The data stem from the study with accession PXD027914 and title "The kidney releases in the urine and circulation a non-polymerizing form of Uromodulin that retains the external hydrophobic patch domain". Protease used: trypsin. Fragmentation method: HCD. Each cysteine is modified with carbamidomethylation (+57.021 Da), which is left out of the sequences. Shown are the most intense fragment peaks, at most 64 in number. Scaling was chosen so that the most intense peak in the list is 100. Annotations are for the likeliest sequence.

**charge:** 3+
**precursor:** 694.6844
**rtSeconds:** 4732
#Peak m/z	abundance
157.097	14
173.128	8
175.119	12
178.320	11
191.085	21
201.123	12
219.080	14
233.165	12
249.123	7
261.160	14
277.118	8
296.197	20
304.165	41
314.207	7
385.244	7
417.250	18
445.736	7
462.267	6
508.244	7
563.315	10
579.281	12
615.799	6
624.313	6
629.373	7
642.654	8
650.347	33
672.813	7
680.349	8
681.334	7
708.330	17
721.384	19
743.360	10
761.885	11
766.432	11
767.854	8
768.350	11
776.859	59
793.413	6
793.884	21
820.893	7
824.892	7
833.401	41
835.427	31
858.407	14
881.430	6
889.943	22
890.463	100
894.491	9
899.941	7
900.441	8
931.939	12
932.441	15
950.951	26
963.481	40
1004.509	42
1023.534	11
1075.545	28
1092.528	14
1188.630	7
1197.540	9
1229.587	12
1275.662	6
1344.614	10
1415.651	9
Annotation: {"175.119": "y1 +R", "462.267": "y4 +STV", "563.315": "y5 +T", "650.347": "y6 +S", "721.384": "y7 +A", "835.427": "y8 +N", "963.481": "y9 +Q", "1092.528": "y10 +E", "1229.587": "y11 +H", "1344.614": "y12 +D", "672.813": "y12++", "1415.651": "y13 +A", "708.330": "y13++", "776.859": "y14++ +H", "833.401": "y15++ +L", "889.943": "y16++ +I", "642.654": "y17+++ +F", "157.097": "b1 +[+43.0058]-I", "304.165": "b2 +F", "417.250": "b3 +I", "624.313": "b10++", "681.334": "b11++ +N", "767.854": "y14-H2O++", "768.350": "y14-NH3++", "824.892": "y15-NH3++", "881.430": "y16-NH3++", "615.799": "b10-NH3++", "173.128": "internal TV-CO", "201.123": "internal TV", "233.165": "internal FI-CO", "261.160": "internal FI"}
Putative IDs: {"[+43.0058]-IFILHADHEQNASTSTVR": "likely, 80%"}